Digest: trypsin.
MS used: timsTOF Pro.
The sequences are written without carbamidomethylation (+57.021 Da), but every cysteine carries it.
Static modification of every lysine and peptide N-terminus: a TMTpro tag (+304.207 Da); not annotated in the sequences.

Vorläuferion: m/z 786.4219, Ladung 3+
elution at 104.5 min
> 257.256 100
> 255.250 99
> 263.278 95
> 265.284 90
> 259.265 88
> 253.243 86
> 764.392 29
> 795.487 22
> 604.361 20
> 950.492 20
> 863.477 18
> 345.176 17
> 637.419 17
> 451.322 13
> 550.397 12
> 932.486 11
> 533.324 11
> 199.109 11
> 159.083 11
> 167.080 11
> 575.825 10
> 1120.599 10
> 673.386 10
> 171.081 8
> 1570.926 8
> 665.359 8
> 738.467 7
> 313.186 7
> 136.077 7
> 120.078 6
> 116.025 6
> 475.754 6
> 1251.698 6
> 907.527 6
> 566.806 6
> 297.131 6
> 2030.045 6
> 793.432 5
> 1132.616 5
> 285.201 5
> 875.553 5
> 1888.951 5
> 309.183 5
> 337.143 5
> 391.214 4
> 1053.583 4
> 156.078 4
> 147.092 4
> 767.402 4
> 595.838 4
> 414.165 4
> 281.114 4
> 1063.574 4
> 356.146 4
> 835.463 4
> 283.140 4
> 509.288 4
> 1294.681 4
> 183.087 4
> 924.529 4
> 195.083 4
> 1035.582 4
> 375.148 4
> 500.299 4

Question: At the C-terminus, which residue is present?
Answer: Lysine (K)

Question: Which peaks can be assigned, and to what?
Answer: 451.322 y1 | 637.419 y3 | 738.467 y4 | 795.487 y5 | 924.529 y6 | 1053.583 y7 | 1294.681 y10 | 533.324 b2 | 604.361 b3 | 764.392 b4 | 950.492 b6 | 1063.574 b7 | 1120.599 b8 | 1132.616 y8-H2O | 566.806 y8-H2O 2+ | 932.486 b6-H2O | 1035.582 a7 | 345.176 internal-SLGS | 356.146 internal-PEE | 375.148 internal-EGTS

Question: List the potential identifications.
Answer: VEACVSLGSPEEGTSVK (99%)

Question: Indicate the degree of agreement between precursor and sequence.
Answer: Theoretical m/z 786.4220; mass error -0.1 ppm.

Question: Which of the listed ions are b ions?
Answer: b2, b3, b4, b6, b7 and b8.

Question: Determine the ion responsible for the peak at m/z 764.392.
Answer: The ion b4 gives the peak at m/z 764.392; it corresponds to the first 4 residues (VEAC), charge 1+.